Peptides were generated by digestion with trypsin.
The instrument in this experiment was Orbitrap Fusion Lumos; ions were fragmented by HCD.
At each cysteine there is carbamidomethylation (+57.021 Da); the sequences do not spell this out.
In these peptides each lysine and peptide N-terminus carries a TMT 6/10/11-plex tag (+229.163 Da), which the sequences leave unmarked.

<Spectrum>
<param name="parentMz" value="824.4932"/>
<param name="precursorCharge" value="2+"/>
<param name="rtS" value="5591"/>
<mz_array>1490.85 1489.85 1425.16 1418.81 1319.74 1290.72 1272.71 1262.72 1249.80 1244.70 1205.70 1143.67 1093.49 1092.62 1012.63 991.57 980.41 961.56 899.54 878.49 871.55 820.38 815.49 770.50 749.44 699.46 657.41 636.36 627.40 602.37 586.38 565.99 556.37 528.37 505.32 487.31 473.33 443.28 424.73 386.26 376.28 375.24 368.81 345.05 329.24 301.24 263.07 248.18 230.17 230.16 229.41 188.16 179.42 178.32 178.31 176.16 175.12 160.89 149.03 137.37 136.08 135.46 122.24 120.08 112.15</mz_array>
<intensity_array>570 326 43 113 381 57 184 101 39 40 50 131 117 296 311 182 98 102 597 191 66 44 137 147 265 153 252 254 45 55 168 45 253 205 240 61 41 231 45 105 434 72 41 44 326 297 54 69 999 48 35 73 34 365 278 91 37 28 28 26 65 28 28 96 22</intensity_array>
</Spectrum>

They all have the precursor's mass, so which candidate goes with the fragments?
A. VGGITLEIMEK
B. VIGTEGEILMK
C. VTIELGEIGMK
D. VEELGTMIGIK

VGGITLEIMEK, choice A.

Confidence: 99%
Fragment ions: 376.28 = y1, 505.32 = y2, 636.36 = y3, 749.44 = y4, 878.49 = y5, 991.57 = y6, 1092.62 = y7, 1205.70 = y8, 1262.72 = y9, 1319.74 = y10, 329.24 = b1, 386.26 = b2, 443.28 = b3, 556.37 = b4, 657.41 = b5, 770.50 = b6, 899.54 = b7, 1012.63 = b8, 1143.67 = b9, 1272.71 = b10, 487.31 = y2-H2O, 1244.70 = y9-H2O, 301.24 = a1, 528.37 = a4, 871.55 = a7, 815.49 = parent-H2O^2+, 230.17 = whole tag
Probable second peptide in the scan: VSAVLFDM(+15.99)DGVLCNSEDLSR/3 at m/z 824.74, with 175.12 = y1, 375.24 = y3, 586.38 = b4, 699.46 = b5, 820.38 = y7, 961.56 = b7, 980.41 = y8, 1093.49 = y9